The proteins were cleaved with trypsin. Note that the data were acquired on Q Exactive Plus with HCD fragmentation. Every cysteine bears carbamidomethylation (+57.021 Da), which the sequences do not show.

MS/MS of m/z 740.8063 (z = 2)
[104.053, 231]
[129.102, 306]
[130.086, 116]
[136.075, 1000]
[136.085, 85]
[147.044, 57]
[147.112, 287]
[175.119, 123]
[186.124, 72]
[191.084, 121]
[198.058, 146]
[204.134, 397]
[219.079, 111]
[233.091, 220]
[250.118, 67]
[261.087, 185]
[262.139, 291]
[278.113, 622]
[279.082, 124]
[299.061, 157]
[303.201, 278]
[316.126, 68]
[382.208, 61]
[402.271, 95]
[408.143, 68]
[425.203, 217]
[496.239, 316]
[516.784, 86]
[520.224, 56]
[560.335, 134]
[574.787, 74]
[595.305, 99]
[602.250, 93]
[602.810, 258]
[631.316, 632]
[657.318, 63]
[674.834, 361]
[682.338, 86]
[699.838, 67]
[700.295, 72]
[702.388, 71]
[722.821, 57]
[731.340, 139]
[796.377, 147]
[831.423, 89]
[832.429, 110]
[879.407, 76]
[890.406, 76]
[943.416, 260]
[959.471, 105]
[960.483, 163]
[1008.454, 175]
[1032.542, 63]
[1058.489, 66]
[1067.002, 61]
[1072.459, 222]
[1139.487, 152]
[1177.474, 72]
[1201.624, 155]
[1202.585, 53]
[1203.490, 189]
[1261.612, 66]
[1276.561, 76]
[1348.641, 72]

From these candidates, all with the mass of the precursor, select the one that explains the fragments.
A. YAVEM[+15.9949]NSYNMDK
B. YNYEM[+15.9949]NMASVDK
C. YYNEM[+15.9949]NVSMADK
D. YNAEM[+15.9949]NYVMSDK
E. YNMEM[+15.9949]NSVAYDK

E; YNMEM[+15.9949]NSVAYDK.

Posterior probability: 0.99
Assigned peaks: y1 = 147.112, y2 = 262.139, y3 = 425.203, y4 = 496.239, y5 = 595.305, y6 = 682.338, y7 = 796.377, y8 = 943.416, y9 = 1072.459, y10 = 1203.490, y10++ = 602.250, b2 = 278.113, y1-H2O = 129.102, y1-NH3 = 130.086, y9-CH4SO = 1008.454, b2-NH3 = 261.087, a2 = 250.118, Imm-M = 104.053, Imm-Y = 136.075